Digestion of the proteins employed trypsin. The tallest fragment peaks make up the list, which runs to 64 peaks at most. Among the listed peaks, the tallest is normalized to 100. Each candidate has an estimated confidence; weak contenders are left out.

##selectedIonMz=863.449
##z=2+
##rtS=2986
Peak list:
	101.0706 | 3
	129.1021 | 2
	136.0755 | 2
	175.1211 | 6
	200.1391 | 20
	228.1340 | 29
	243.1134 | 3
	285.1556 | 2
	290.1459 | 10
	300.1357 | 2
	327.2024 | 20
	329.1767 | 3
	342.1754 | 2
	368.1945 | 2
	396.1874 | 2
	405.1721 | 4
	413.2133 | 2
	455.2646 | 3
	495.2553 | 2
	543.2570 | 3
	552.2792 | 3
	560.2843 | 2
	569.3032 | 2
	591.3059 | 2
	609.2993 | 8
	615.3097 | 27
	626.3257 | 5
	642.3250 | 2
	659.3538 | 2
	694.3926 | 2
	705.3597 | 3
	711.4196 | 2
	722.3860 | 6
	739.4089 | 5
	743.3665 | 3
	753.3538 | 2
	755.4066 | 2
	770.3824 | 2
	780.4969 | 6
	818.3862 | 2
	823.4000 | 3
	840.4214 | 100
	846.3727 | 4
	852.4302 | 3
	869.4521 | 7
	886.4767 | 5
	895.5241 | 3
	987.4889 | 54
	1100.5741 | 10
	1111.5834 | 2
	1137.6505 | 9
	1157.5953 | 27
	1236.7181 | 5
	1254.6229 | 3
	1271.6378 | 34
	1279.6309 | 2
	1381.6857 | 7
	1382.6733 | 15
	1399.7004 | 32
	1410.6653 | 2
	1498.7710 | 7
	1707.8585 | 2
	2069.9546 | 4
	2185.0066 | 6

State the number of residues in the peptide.
Its length is 15 residues.

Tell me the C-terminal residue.
R (arginine).

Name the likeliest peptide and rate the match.
NLVQNGLFPQPLDDR
P(correct): 99%

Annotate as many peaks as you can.
175.1211,y1 +R
290.1459,y2 +D
405.1721,y3 +D
615.3097,y5 +PL
743.3665,y6 +Q
840.4214,y7 +P
987.4889,y8 +F
1100.5741,y9 +L
1157.5953,y10 +G
1271.6378,y11 +N
1399.7004,y12 +Q
1498.7710,y13 +V
228.1340,b2 +NL
327.2024,b3 +V
455.2646,b4 +Q
569.3032,b5 +N
626.3257,b6 +G
739.4089,b7 +L
886.4767,b8 +F
1111.5834,b10 +PQ
823.4000,y7-17
1381.6857,y12-18
1382.6733,y12-17
552.2792,b5-17
609.2993,b6-17
722.3860,b7-17
869.4521,b8-17
200.1391,a2
711.4196,a7
285.1556,internal-NGL
342.1754,internal-VQN
413.2133,internal-QNGL
101.0706,Q immonium

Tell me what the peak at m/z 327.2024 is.
At m/z 327.2024 the ion is b3, which denotes the first 3 residues (NLV), charge 1+.

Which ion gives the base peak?
The ion y7 accounts for m/z 840.4214: the last 7 residues (PQPLDDR), charge 1+.

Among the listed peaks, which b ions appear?
b2, b3, b4, b5, b6, b7, b8 and b10.

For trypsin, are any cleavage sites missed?
Zero.